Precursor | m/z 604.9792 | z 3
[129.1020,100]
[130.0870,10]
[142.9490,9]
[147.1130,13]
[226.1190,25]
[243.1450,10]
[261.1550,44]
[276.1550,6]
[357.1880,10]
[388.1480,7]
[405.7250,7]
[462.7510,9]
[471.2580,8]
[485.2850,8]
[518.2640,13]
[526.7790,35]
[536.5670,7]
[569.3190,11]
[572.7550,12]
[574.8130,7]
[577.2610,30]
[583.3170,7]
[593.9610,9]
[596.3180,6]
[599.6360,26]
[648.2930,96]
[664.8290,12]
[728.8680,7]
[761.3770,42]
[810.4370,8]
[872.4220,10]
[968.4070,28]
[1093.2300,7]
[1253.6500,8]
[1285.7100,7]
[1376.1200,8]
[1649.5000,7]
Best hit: KNNKPEVNQIANSDNK
Confidence: 0.99
Could also be: none close
Error: +1.8 ppm | Explained intensity: 76% | Cleavages seen: 10 of 15 | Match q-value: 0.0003 | From protein: Voltage-dependent L-type calcium channel subunit alpha-1D (Cacna1d, Q99246) | Residues: 807-822 | Observed mass: 1811.916 Da | Residues whose order the peaks leave open: K1-N2, P5-V7, N12-D14
Explained peaks: 129.10 [y_1-H2O]; 130.09 [y_1-NH3]; 147.11 [y_1]; 226.12 [b_2-NH3]; 243.15 [b_2]; 261.16 [y_2]; 357.19 [b_3]; 388.15 [int ANSD]; 405.73 [b_7++]; 462.75 [b_8++]; 485.29 [b_4]; 518.26 [b_9-NH3++]; 526.78 [b_9++]; 574.81 [b_10-NH3++]; 577.26 [y_5]; 583.32 [b_10++]; 648.29 [y_6]; 664.83 [y_12++]; 728.87 [y_13++]; 761.38 [y_7]; 810.44 [b_7]; 872.42 [y_8-NH3]

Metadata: The sample originates from Mus musculus. Sample conditions: material: brain. Proteolysis was carried out with trypsin. Acquired on Q Exactive.